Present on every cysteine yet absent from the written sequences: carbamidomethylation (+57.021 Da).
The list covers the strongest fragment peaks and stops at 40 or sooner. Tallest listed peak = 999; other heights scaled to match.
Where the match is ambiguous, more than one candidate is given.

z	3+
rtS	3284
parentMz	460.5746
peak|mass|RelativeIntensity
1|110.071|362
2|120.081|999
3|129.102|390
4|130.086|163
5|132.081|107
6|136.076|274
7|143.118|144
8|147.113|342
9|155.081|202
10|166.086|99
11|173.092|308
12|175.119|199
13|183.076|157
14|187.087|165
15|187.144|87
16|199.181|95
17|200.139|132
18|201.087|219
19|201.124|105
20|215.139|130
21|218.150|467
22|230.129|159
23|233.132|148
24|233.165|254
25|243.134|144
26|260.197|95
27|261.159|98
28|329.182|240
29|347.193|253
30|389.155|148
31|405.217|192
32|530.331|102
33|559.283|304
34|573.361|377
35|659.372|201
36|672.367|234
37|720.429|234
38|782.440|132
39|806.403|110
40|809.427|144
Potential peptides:
1) AWEAIHIAESPR | 90%
Elemental formula: C62H94N18O18
Precursor mass error: +1.9 ppm
Source protein: 2-isopropylmalate synthase (leuA, A0A857DJY6)
Labelled peaks: 110.071 = immonium H | 175.119 = y1 | 230.129 = a2 | 405.217 = y7++ | 559.283 = y5 | 672.367 = y6 | 809.427 = y7

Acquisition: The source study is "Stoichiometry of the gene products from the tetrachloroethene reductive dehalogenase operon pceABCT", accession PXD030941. Sample: Dehalobacter restrictus. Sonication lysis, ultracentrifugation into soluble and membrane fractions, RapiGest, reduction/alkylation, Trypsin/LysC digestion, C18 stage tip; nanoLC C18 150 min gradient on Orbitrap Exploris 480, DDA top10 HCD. Enzymatic digestion was performed using trypsin. Note that the data were acquired on Orbitrap Exploris 480 with HCD fragmentation.